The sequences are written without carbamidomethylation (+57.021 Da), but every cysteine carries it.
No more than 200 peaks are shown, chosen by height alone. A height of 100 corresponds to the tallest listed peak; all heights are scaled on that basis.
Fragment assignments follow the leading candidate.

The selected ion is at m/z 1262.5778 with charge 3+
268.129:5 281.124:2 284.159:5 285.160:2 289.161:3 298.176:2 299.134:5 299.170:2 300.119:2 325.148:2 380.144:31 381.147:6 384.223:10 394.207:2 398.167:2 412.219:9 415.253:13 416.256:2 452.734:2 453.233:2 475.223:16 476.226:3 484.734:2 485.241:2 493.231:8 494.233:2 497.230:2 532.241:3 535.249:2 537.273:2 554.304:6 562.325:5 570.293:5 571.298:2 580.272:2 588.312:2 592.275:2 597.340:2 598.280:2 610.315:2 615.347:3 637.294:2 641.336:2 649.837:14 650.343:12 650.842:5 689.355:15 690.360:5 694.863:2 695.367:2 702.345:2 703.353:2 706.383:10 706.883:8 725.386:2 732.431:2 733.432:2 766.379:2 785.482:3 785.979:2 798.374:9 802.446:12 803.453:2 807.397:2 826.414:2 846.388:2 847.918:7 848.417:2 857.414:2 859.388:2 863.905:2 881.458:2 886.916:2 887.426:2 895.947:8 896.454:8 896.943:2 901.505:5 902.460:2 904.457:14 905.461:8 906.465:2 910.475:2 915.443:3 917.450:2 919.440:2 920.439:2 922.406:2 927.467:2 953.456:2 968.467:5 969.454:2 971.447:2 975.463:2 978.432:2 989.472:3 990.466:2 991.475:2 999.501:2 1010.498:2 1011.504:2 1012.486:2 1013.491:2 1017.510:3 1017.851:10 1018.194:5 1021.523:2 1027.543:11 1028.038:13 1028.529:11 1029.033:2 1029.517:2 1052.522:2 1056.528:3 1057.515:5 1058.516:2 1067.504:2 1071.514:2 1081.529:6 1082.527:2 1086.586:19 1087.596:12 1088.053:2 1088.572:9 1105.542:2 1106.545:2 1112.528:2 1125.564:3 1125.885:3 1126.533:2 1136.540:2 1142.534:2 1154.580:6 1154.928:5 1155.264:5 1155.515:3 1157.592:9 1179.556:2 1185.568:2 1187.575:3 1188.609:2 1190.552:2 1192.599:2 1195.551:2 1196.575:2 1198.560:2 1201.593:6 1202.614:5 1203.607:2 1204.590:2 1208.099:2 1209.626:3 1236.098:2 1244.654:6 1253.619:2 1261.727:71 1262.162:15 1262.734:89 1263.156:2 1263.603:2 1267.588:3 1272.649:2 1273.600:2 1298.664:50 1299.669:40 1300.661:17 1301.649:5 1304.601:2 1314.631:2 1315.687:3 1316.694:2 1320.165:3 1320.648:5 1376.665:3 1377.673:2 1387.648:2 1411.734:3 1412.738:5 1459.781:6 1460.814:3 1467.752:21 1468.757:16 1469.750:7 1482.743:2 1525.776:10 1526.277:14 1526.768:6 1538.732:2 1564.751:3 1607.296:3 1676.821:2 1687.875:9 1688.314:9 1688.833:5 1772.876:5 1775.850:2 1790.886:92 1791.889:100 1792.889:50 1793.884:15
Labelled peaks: 1791.889 is y16 M+1; 1790.886 is y16; 1792.889 is y16 M+2; 1298.664 is y12; 1299.669 is y12 M+1; 380.144 is int(SYE); 1086.586 is y10; 1300.661 is y12 M+2; 475.223 is y4; 689.355 is y6; 1793.884 is y16 M+3; 649.837 is y12++; 650.343 is y12++ M+1; 1087.596 is y10 M+1; 802.446 is y7; 706.383 is y13++; 493.231 is int(SYEL); 895.947 is y16++; 706.883 is y13++ M+1; 896.454 is y16++ M+1; 381.147 is int(SYE) M+1; 901.505 is y8; 1772.876 is y16-H2O; 650.842 is y12++ M+2; 690.360 is y6 M+1; 1412.738 is y13 M+1; 570.293 is y5-H2O; 1411.734 is y13; 476.226 is y4 M+1; 887.426 is y16-NH3++; 588.312 is y5; 1204.590 is y22++; 398.167 is int(PDGQ); 494.233 is int(SYEL) M+1; 803.453 is y7 M+1; 610.315 is int(PDGQVI); 325.148 is b3-H2O; 571.298 is y5-H2O M+1
Rank 1: (carb)-ALDSEQEMAMAASSSSVEKSYELPDGQVITIGNER
Posterior probability: 0.90
Chemical formula: C156H253N43O62S2
Monoisotopic mass: 3784.7408 Da
Explained intensity: 44%
From protein: Putative beta-actin-like protein 3 (POTEKP, Q9BYX7)
Position in protein: 220-254
Order not shown by the fragments: A1-S13, S14-K19, S20-E22, P24-D25, G26-Q27, G32-R35

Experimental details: The sample was obtained from Homo sapiens. The sample: material: lung tissue; clinical group: lung adenocarcinoma tumor; method: nanoLC-MS/MS, Q Exactive Plus, data-dependent, label-free. Note that fragmentation was by HCD.